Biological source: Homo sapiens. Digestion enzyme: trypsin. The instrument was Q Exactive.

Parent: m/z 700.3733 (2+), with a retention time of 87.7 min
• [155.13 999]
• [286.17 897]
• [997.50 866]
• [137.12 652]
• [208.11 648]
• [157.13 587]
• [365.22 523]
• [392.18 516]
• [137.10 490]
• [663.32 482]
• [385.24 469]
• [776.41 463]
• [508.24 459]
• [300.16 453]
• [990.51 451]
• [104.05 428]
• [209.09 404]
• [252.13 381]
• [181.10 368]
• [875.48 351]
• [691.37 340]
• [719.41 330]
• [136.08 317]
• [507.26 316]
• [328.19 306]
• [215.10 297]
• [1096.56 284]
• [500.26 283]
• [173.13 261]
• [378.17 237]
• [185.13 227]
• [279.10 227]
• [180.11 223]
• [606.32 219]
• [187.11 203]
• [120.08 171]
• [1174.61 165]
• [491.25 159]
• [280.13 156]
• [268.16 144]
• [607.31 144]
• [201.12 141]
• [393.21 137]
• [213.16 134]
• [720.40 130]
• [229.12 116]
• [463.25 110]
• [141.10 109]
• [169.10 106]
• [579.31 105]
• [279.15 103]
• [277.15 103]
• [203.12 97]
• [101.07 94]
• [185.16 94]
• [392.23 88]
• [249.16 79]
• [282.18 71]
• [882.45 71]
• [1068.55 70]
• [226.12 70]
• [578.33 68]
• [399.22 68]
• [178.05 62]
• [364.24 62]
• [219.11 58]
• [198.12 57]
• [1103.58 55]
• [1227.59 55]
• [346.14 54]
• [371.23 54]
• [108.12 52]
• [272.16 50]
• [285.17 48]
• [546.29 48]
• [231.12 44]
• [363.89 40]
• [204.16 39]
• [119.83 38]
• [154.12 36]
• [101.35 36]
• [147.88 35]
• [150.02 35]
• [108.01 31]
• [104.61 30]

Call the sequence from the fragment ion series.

The uncharged mass of the precursor at m/z 700.3733 (2+) is 1398.732 Da.

The y series goes from the C-terminus, and its starting value is water plus a proton (19.018):
y1 155.13: +136.11 = K(+8.01)
y2 286.17: +131.04 = M
y3 385.24: +99.07 = V
y4 500.26: +115.02 = D
y5 663.32: +163.06 = Y
y6 776.41: +113.09 = L/I
y7 875.48: +99.07 = V
y8 990.51: +115.03 = D
y9 1103.58: +113.07 = L/I
y10 1174.61: +71.03 = A
Remainder from the last y ion to MH+: 225.13 = a gap, perhaps K + P, or P + Q

Together the steps give <225.13>ALDVLYDVMK[Label:13C(6)15N(2)], with each open stretch written as its mass. Any L could be I.

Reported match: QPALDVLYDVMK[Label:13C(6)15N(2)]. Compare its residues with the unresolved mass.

225.13 Da is QP, whose residues add up to 225.111.
Peptide mass: 1398.731 Da (calculated).

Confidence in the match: 0.99
Fragment ions: [(101.07, "a1"), (104.05, "imm(M)"), (136.08, "imm(Y)"), (137.12, "y1-H2O"), (141.10, "PA-CO internal"), (155.13, "y1"), (157.13, "AL-CO internal"), (169.10, "PA internal"), (185.13, "AL internal"), (185.16, "VL-CO internal"), (187.11, "DV-CO internal"), (198.12, "a2"), (201.12, "LD-CO internal"), (203.12, "VM-CO internal"), (208.11, "b2-H2O"), (209.09, "b2-NH3"), (213.16, "VL internal"), (215.10, "DV internal"), (226.12, "b2"), (229.12, "LD internal"), (231.12, "VM internal"), (249.16, "LY-CO internal"), (268.16, "y2-H2O"), (277.15, "LY internal"), (279.10, "YD internal"), (279.15, "b3-H2O"), (280.13, "b3-NH3"), (282.18, "PAL internal"), (286.17, "y2"), (300.16, "ALD internal"), (328.19, "LDV internal"), (346.14, "DVM internal"), (378.17, "YDV internal"), (385.24, "y3"), (392.18, "LYD internal"), (392.23, "b4-H2O"), (393.21, "b4-NH3"), (399.22, "ALDV internal"), (491.25, "DVLY internal"), (500.26, "y4"), (507.26, "b5-H2O"), (508.24, "b5-NH3"), (606.32, "b6-H2O"), (607.31, "b6-NH3"), (663.32, "y5"), (691.37, "precursor-H2O++"), (719.41, "b7-H2O"), (720.40, "b7-NH3"), (776.41, "y6"), (875.48, "y7"), (990.51, "y8"), (997.50, "b9-H2O"), (1096.56, "b10-H2O"), (1103.58, "y9"), (1174.61, "y10"), (1227.59, "b11-H2O")]